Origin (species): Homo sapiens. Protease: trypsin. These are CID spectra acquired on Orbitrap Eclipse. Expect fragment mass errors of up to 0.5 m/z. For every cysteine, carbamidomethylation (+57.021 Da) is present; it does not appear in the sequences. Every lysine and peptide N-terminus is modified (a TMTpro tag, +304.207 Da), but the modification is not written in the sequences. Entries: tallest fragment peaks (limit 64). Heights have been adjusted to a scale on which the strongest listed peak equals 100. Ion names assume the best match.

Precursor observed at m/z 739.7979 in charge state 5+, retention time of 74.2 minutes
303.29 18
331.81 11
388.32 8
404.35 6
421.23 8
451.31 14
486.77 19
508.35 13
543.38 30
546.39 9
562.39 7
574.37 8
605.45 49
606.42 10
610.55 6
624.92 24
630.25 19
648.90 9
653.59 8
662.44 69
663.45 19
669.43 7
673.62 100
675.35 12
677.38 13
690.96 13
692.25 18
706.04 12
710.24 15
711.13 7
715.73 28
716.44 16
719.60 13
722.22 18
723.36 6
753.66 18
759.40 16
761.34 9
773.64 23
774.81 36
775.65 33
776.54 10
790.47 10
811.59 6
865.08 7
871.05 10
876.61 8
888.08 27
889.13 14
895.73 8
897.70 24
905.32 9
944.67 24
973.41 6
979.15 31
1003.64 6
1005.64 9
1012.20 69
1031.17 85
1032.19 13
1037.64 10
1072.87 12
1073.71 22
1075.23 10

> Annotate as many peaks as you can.
451.31 y1 +K | 508.35 y2 +G | 605.45 y3 +P | 303.29 y3^2+ | 662.44 y4 +G | 331.81 y4^2+ | 761.34 y5 +V | 876.61 y6 +D | 1005.64 y7 +E | 719.60 y8^2+ +K | 811.59 y10^2+ +AL | 871.05 y19^3+ | 486.77 b6^2+ | 543.38 b7^2+ +I | 624.92 b8^2+ +Y | 653.59 b9^2+ +G | 774.81 b11^2+ +NE | 888.08 b13^2+ +PE | 944.67 b14^2+ +I | 1037.64 b16^2+ +GE | 1072.87 b17^2+ +A | 897.70 b19^3+ +LK | 979.15 b21^3+ +ED | 1012.20 b22^3+ +V | 1031.17 b23^3+ +G | 606.42 y3 isotope | 663.45 y4 isotope

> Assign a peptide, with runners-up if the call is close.
HIDCAAIYGNEPEIGEALKEDVGPGK, 99%

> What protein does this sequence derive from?
Aldo-keto reductase family 1 member A1 (AKR1A1, P14550), residues 43 to 68.

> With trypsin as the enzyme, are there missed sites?
Missed cleavages: 1; C-terminal to K19.

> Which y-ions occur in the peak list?
y1, y2, y3, y4, y5, y6, y7, y8, y10 and y19.

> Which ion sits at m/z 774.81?
For m/z 774.81, the assignment is b11^2+: the first 11 residues (HIDCAAIYGNE), charge 2+.